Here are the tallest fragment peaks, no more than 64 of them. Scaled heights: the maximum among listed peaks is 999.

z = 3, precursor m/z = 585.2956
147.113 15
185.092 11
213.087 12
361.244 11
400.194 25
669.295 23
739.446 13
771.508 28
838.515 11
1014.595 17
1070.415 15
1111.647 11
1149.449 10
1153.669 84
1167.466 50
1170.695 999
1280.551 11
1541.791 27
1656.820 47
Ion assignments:
| m/z | ion |
|---|---|
| 147.113 | y1 |
| 185.092 | a2 |
| 213.087 | b2 |
| 361.244 | y3 |
| 669.295 | b6 |
| 1149.449 | b11-18 |
| 1167.466 | b11 |
| 1280.551 | b12 |
| 1541.791 | y14 |
| 1656.820 | y15 |
Proposed sequence: PDANRDPDGNDILTIK
Estimated confidence: 0.90
Modified residues: none
Mass error: +0.4 ppm
Share of listed intensity explained: 15%
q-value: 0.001
Protein match: Putative Surface associated S-layer protein (NCAV_0187, A0A2K5AP30)
Residues: 1025-1040
Organism: Candidatus Nitrosocaldus
Termini: one end was not made by the enzyme
Order not shown by the fragments: A3-D6, P7-D11, T14-I15

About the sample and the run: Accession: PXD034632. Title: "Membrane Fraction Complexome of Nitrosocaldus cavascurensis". The sample derives from Candidatus Nitrosocaldus cavascurensis. The study investigates the subunit composition of the archaeal ammonia monooxygenase (AMO) complex using blue-native PAGE complexome profiling of membrane protein complexes. This dataset covers the thermophilic ammonia-oxidizing archaeon Nitrosocaldus cavascurensis, grown as a bioreactor batch culture; selected gel bands from one membrane preparation were analysed by mass spectrometry. Conditions of this sample: material: cell membrane fraction; medium: freshwater medium with 1 mM ammonium chloride and 1 mM pyruvate; setting: bioreactor batch culture at 68 °C, pH 7.0; extract: n-dodecyl-beta-D-maltoside solubilized membrane proteins, blue-native PAGE gel bands. Protein cleavage by trypsin. The instrument used was Q Exactive HF. Peaks come from MaxQuant's processed lists, in which most multiply charged fragments are given as 1+.